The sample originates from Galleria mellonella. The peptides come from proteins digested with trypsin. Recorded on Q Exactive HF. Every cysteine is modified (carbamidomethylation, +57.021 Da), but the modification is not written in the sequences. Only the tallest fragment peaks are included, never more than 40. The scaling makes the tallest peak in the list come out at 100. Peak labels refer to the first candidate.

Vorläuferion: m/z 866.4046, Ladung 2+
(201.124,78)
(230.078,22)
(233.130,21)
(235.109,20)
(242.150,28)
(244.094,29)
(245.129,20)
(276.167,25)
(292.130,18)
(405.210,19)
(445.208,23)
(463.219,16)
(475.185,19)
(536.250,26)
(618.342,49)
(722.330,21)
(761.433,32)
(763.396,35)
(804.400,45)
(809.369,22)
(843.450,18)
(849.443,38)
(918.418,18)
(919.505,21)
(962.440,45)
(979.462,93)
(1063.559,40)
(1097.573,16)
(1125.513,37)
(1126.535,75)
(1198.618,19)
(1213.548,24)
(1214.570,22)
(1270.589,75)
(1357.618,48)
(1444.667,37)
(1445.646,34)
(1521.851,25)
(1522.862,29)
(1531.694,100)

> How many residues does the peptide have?
16 residues.

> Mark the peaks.
201.124: b2
235.109: internal-SF
276.167: y2
292.130: internal-GSF
405.210: y3
536.250: y4
722.330: y5
809.369: y6
962.440: y8-17
979.462: y8
1126.535: y9
1270.589: y11
1357.618: y12
1444.667: y13
1531.694: y14

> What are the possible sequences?
TVSSSGSFLGSWMETR
Match probability: 99%

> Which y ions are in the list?
y2, y3, y4, y5, y6, y8, y9, y11, y12, y13 and y14.

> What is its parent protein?
Carboxylic ester hydrolase (LOC113509325, A0ABM3MDG7), residues 44 to 59.